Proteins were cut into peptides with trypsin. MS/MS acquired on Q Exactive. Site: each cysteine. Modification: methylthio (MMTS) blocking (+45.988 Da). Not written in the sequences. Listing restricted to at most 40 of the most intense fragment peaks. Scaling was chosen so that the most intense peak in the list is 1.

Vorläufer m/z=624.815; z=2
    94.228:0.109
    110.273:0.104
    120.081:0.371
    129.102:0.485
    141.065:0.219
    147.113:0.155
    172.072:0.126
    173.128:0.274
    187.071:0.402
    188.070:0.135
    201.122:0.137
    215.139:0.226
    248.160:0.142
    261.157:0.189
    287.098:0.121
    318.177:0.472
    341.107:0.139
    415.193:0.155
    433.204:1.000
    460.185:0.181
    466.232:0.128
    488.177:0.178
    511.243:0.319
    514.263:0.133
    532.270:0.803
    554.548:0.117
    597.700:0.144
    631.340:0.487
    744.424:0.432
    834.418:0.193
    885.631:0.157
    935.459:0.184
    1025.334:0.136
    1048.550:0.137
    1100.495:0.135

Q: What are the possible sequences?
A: {"ADGNFLVVN[Deamidated]GNK": "secure, 99%"}

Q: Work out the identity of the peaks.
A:
mz,ion
147.113,y(1)
261.157,y(2)
318.177,y(3)
433.204,y(4)
532.270,y(5)
631.340,y(6)
744.424,y(7)
187.071,b(2)
129.102,y(1)-H2O
415.193,y(4)-H2O
341.107,b(4)-NH3
488.177,b(5)-NH3
172.072,internal GN
287.098,internal DGN
120.081,imm. F